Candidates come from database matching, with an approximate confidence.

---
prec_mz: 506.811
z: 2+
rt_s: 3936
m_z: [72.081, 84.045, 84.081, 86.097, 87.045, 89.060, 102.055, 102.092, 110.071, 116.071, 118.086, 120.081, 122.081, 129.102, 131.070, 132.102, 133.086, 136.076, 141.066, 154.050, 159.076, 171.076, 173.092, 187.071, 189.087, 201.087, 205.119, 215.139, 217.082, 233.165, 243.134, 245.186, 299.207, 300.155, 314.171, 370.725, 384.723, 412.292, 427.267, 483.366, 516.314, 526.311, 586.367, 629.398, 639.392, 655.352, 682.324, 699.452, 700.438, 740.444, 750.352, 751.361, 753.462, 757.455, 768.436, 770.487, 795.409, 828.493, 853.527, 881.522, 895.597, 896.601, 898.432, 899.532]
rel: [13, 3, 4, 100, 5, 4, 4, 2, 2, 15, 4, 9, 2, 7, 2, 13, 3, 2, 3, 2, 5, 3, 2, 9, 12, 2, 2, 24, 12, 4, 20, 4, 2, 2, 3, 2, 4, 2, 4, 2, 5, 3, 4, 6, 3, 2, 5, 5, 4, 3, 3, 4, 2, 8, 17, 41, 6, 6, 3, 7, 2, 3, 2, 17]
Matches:
  IEAIRGQIL	confident, 99%
Mods: none; Chemical formula: C45H81N13O13; Theoretical neutral mass: 1011.6077 Da; Bonds covered: 6 of 8; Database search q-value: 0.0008; Stretches of unproven order: R5-Q7
Peak labels: {"Imm-E-H2O": 84.045, "Imm-L/I": 86.097, "Imm-E": 102.055, "y1": 132.102, "internal EA-CO": 173.092, "internal EA": 201.087, "a2": 215.139, "b2": 243.134, "y2": 245.186, "b3": 314.171, "b7(2+)": 384.723, "y5": 586.367, "y6": 699.452, "a7": 740.444, "y7-NH3": 753.462, "b7": 768.436, "y7": 770.487, "a8": 853.527, "b8": 881.522, "y8": 899.532}

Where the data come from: Organism of origin: Homo sapiens. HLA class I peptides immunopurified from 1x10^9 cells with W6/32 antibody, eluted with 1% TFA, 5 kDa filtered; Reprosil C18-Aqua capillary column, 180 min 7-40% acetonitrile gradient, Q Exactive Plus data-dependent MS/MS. Sample details: strain: HMy2.C1R transfected with HLA-B*40:02; material: B lymphoblastoid cells; extract: HLA class I-bound peptides (W6/32 immunoaffinity, acid elution). No digest: the peptides were measured without adding a protease. Fragmented by HCD.